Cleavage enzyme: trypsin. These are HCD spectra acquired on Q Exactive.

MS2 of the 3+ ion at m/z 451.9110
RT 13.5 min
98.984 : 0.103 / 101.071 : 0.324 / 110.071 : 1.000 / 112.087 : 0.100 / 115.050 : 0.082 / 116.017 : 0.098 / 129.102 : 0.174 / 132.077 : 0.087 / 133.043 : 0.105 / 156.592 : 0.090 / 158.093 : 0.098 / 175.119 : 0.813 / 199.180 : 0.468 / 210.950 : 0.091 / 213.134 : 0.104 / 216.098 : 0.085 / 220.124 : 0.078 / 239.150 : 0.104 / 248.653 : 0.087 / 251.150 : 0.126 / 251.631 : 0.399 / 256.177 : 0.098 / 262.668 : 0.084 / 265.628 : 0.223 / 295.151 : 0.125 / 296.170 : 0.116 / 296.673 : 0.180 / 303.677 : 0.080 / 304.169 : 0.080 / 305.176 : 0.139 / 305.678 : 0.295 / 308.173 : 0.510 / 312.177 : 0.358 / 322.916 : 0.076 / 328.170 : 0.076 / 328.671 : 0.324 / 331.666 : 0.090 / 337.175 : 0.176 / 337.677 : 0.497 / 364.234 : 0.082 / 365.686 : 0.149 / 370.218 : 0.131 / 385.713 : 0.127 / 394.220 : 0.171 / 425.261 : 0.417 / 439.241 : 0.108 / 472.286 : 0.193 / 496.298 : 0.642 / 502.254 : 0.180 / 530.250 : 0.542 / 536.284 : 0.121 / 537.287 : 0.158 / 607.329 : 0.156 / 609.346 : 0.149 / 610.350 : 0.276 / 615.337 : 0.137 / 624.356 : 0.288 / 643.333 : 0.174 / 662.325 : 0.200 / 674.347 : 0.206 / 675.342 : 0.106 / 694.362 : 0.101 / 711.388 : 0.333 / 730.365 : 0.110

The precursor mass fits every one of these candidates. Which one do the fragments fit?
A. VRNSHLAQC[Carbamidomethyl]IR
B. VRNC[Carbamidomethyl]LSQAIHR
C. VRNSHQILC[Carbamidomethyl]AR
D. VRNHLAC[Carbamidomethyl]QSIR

B - VRNC[Carbamidomethyl]LSQAIHR. b and y ions matched to peaks: 3 for A, 16 for B, 3 for C and 3 for D.

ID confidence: 0.99
Fragment ions: 110.071 H immonium; 175.119 y1; 496.298 y4; 530.250 b4; 425.261 y3; 312.177 y2; 711.388 y6; 101.071 Q immonium; 624.356 y5; 265.628 b4^2; 502.254 a4; 643.333 b5; 607.329 y5-17; 365.686 b6^2; 615.337 a5; 370.218 b3; 251.150 int IH; 295.151 y2-17; 730.365 b6; 133.043 C(cam) immonium; 239.150 b2-17; 213.134 y3^2; 694.362 y6-17; 112.087 R-17 immonium; 256.177 b2; 158.093 y1-17; 156.592 y2^2; 248.653 y4^2; 216.098 int SQ; 304.169 y5-17^2